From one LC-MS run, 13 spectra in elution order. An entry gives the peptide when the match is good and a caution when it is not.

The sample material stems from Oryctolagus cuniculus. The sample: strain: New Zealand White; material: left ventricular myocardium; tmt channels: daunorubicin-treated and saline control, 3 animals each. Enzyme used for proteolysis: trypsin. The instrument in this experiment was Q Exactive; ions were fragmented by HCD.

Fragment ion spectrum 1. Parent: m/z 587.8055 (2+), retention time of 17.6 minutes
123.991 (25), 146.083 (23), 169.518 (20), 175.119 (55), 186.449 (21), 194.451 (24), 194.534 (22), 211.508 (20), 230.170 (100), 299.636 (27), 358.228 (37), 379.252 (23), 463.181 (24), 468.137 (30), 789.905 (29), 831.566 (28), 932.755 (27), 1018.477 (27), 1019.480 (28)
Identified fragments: none made
Proposed peptide: not identified

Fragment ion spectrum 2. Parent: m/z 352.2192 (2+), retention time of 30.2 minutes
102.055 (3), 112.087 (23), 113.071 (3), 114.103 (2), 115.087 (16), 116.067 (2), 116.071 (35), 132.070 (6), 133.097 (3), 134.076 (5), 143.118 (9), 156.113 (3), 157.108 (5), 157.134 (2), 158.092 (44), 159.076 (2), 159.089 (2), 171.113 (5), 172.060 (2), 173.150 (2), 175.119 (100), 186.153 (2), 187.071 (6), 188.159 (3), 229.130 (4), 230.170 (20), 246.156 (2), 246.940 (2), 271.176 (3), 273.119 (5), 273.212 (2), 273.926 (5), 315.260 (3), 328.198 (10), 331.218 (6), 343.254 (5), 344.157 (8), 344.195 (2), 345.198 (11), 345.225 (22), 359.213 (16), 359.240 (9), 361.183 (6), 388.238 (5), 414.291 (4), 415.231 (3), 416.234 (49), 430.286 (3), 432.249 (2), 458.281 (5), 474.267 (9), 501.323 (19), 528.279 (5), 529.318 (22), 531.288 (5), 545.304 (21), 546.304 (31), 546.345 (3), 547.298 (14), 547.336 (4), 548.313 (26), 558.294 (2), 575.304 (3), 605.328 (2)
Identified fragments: none made
Proposed peptide: unassigned

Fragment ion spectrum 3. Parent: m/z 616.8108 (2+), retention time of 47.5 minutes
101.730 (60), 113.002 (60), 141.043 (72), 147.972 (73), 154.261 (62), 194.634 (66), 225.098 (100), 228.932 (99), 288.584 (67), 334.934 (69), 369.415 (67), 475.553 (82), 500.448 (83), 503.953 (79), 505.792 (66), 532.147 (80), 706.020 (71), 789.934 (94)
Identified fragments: none made
Proposed peptide: unassigned

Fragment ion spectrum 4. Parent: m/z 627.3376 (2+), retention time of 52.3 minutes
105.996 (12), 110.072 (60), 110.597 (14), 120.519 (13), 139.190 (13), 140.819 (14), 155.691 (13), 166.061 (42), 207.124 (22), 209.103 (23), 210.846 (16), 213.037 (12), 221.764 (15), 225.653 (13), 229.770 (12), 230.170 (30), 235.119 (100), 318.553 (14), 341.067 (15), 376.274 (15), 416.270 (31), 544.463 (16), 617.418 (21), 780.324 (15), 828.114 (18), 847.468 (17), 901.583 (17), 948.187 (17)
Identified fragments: none made
Proposed peptide: no confident match

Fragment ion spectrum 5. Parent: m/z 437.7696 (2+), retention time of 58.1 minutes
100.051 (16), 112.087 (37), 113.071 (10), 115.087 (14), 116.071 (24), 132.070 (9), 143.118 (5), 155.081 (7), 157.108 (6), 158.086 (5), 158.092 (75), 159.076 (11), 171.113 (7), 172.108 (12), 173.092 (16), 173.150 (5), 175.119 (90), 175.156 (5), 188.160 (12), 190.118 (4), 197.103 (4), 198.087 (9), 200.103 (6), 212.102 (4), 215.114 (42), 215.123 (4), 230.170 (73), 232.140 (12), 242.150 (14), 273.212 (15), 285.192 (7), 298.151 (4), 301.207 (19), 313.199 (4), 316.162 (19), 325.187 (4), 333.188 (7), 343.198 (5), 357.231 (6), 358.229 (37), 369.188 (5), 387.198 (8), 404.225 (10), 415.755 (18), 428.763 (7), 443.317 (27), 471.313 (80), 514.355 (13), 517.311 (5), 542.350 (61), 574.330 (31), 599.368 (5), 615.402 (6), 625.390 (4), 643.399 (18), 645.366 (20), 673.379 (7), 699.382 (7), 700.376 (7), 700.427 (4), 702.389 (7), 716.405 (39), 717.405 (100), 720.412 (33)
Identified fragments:
175.119	y1 +R
232.140	y2 +G
333.188	y3 +T
404.225	y4 +A
517.311	y5 +L
574.330	y6 +G
301.207	b1 +(tmt)-A
358.229	b2 +G
471.313	b3 +L
542.350	b4 +A
643.399	b5 +T
157.108	y1-18
158.092	y1-17
215.114	y2-17
316.162	y3-17
387.198	y4-17
625.390	b5-18
273.212	a1
443.317	a3
514.355	a4
615.402	a5
428.763	parent-18^2+
143.118	GL-28 internal
155.081	AT-18 internal
159.076	TG internal
171.113	GL internal
173.092	AT internal
242.150	GLA internal
343.198	GLAT internal
112.087	R-17 immonium
230.170	tag ion
Proposed peptide: (tmt)-AGLATGR
Est. probability: 0.95
PTMs: a TMT 6/10/11-plex tag on the N-terminus

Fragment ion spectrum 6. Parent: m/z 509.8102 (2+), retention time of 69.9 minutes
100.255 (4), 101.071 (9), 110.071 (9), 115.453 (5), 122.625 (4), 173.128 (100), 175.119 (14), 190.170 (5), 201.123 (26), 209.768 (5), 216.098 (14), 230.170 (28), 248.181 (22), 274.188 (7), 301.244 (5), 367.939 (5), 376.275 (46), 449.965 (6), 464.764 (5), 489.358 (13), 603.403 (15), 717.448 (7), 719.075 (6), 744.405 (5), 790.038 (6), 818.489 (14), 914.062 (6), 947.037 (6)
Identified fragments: none made
Proposed peptide: no peptide assigned

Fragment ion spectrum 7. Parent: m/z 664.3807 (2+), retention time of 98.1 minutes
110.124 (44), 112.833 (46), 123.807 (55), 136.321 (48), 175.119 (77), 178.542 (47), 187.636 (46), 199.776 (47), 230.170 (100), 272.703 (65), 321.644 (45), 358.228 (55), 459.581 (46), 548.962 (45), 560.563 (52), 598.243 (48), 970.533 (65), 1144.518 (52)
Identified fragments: none made
Proposed peptide: not identified

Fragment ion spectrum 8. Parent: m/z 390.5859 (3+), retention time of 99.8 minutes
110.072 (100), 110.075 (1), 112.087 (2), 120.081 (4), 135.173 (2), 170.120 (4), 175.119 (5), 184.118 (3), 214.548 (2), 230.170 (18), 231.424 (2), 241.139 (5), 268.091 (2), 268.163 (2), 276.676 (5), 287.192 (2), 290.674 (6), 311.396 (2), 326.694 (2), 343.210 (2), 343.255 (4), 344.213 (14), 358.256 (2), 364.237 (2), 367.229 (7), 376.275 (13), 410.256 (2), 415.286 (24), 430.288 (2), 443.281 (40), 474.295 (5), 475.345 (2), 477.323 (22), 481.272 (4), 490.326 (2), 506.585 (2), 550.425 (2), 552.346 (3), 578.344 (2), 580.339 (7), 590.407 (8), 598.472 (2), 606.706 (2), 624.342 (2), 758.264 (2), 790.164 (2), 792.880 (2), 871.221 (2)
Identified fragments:
376.275	y1 +K(tmt)
477.323	y2 +T
590.407	y3 +L
364.237	y4^2+ +H
287.192	b1 +(tmt)-G
344.213	b2 +G
443.281	b3 +V
580.339	b4 +H
290.674	b4^2+
415.286	a3
552.346	a4
110.072	H immonium
230.170	tag ion
Proposed peptide: (tmt)-GGVHLTK(tmt)
Est. probability: 0.90
PTMs: a TMT 6/10/11-plex tag on the N-terminus and a TMT 6/10/11-plex tag on K7

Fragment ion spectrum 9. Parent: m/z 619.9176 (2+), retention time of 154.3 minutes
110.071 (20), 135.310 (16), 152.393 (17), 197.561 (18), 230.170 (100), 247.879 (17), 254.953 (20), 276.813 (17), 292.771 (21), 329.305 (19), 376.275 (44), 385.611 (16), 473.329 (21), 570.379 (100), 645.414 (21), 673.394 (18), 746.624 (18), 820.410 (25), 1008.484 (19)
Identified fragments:
376.275	y1 +K(tmt)
473.329	y2 +P
570.379	b3 +(tmt)-VIQ
230.170	tag ion
Proposed peptide: (tmt)-VIQVPPK(tmt)
Est. probability: 0.35
Close rivals: anything else, 0.65

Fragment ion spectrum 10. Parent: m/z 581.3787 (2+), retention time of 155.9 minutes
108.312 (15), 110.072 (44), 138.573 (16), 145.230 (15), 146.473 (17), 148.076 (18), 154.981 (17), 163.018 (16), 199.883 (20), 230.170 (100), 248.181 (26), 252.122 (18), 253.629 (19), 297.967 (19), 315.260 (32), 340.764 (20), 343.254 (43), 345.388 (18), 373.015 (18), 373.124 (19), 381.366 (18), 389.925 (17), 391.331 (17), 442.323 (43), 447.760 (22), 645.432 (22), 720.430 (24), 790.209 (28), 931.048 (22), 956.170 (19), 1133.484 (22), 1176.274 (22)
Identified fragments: none made
Proposed peptide: no confident match

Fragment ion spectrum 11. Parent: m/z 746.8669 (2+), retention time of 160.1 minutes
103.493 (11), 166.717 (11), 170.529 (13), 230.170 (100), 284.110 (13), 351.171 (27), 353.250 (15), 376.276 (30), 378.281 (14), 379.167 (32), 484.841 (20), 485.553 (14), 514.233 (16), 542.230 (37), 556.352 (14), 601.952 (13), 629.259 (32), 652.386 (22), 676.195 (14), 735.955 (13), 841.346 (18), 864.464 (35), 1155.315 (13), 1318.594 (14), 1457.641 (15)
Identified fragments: none made
Proposed peptide: none found

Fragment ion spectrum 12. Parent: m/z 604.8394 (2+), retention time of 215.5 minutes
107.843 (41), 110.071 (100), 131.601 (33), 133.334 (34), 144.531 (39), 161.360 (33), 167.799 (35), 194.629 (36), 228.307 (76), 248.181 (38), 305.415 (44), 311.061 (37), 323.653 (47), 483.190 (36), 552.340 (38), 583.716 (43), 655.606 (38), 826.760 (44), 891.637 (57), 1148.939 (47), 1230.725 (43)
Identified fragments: none made
Proposed peptide: unknown

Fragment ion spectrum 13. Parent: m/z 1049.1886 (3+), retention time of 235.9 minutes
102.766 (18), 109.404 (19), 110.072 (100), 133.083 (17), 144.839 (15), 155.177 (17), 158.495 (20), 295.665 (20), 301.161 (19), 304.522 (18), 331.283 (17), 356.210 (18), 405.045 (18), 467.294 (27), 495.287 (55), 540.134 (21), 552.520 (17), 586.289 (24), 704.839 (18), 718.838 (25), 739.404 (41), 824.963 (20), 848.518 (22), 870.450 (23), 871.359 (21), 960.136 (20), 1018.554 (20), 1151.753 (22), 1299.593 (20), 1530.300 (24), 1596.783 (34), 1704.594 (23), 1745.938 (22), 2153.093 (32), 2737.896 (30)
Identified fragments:
1596.783	y15
495.287	b3 +(tmt)-AGH
739.404	b5 +PF
870.450	b6 +M
1299.593	b9 +WNE
718.838	b10^2+ +H
467.294	a3
110.072	H immonium
Proposed peptide: (tmt)-AGHPFMWNEHLGYVLTC(mmts)PSNLGTGLR
Est. probability: 0.60
Close rivals: anything else, 0.40